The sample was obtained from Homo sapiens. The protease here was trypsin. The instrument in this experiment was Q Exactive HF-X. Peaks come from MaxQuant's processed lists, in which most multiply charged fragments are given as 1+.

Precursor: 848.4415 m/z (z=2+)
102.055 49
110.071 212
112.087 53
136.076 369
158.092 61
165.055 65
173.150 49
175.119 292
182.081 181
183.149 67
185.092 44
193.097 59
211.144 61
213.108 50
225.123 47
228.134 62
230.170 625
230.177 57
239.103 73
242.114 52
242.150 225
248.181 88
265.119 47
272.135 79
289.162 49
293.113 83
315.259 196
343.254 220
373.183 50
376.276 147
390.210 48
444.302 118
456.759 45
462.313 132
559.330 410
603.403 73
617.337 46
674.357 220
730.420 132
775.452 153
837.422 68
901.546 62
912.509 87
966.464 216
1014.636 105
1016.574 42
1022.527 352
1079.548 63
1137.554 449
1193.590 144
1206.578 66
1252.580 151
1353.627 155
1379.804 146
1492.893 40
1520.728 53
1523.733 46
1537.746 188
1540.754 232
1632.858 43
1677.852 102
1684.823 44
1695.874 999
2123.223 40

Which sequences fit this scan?
[+229.1629]-LTN[+0.9840]DYELNITNR, 99%

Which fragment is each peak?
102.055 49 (immonium E)
110.071 212 (?)
112.087 53 (immonium R-NH3)
136.076 369 (immonium Y)
158.092 61 (y1-NH3+)
165.055 65 (?)
173.150 49 (?)
175.119 292 (y1+)
182.081 181 (?)
183.149 67 (?)
185.092 44 (?)
193.097 59 (?)
211.144 61 (?)
213.108 50 (?)
225.123 47 (?)
228.134 62 (internal LN)
230.170 625 (cleaved tag)
230.177 57 (?)
239.103 73 (?)
242.114 52 (?)
242.150 225 (?)
248.181 88 (?)
265.119 47 (internal YE-CO)
272.135 79 (y2-NH3+)
289.162 49 (y2+)
293.113 83 (internal YE)
315.259 196 (a1+)
343.254 220 (b1+)
373.183 50 (y3-NH3+)
376.276 147 (?)
390.210 48 (y3+)
444.302 118 (b2+)
456.759 45 (?)
462.313 132 (?)
559.330 410 (b3+)
603.403 73 (?)
617.337 46 (y5+)
674.357 220 (b4+)
730.420 132 (y6+)
775.452 153 (?)
837.422 68 (b5+)
901.546 62 (?)
912.509 87 (?)
966.464 216 (b6+)
1014.636 105 (?)
1016.574 42 (?)
1022.527 352 (y8+)
1079.548 63 (b7+)
1137.554 449 (y9+)
1193.590 144 (b8+)
1206.578 66 (?)
1252.580 151 (y10+)
1353.627 155 (y11+)
1379.804 146 (?)
1492.893 40 (?)
1520.728 53 (?)
1523.733 46 (?)
1537.746 188 (?)
1540.754 232 (?)
1632.858 43 (?)
1677.852 102 (?)
1684.823 44 (?)
1695.874 999 (p+)
2123.223 40 (?)

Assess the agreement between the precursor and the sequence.
Using the theoretical m/z of 848.4412, one obtains an error of +0.4 ppm.

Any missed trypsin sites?
Zero.